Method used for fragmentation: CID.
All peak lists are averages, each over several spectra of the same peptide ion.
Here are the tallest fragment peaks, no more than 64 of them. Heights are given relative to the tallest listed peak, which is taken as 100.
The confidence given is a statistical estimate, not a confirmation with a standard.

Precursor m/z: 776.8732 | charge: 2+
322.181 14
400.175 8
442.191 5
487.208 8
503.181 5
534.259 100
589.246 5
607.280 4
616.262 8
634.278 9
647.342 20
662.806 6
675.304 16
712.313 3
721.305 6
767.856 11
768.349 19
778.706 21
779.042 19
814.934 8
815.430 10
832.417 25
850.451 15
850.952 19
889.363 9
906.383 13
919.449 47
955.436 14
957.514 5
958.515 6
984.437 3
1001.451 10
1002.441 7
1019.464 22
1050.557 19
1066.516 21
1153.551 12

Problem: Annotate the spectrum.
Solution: 322.181 y(2) +FR, 534.259 y(4) +PD, 647.342 y(5) +I, 832.417 y(7) +GQ, 919.449 y(8) +S, 1066.516 y(9) +F, 1153.551 y(10) +S, 662.806 y(12)^2+ +GN, 400.175 b(4), 487.208 b(5) +S, 634.278 b(6) +F, 721.305 b(7) +S, 906.383 b(9) +GQ, 1019.464 b(10) +I, 616.262 b(6)-18, 889.363 b(9)-17, 1001.451 b(10)-18, 1002.441 b(10)-17, 767.856 precursor-18^2+, 768.349 precursor-17^2+

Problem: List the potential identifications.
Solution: LDGNSFSGQIPDFR
Estimated probability: 99%

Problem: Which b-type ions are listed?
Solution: b4, b5, b6, b7, b9 and b10.